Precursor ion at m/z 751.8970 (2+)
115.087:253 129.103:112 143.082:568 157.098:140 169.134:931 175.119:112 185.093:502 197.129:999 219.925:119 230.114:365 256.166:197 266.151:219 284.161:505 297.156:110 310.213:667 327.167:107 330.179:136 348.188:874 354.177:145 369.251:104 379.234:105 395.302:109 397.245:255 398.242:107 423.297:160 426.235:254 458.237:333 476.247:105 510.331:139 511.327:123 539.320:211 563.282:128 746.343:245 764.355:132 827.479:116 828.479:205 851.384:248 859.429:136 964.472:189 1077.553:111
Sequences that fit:
#1 AASPVLLSSNSQK(gg)S: 0.99
Elemental formula: C62H107N19O24
Precursor error: +3.9 ppm
Cleavages seen: 10 of 13
Marked peaks: a2 = 115.087 | b2 = 143.082 | int SP-CO = 157.098 | int PV-CO = 169.134 | int SP = 185.093 | int PV = 197.129 | b3 = 230.114 | int SPV-H2O = 266.151 | int SPV = 284.161 | int PVL = 310.213 | b4 = 327.167 | y2-H2O = 330.179 | y2 = 348.188 | int SPVL = 397.245 | a5 = 398.242 | int PVLL = 423.297 | b5 = 426.235 | y3-H2O = 458.237 | y3 = 476.247 | int PVLLS = 510.331 | a6 = 511.327 | b6 = 539.320 | y4 = 563.282 | y6-H2O = 746.343 | y6 = 764.355 | y7 = 851.384 | y8 = 964.472 | y9 = 1077.553

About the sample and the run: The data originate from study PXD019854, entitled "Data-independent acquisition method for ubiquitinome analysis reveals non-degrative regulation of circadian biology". Species: Homo sapiens. Conditions of this sample: strain: U2OS; material: cells; treatment: MG132 (proteasome inhibitor); dose: 10 µM; time: 4 h; medium: DMEM with 10% fetal bovine serum; extract: diGly (K-ε-GG) antibody enrichment; fraction: pool P2. Enzymatic digestion was performed using trypsin. Instrument used: Q Exactive. Fragmentation used: HCD.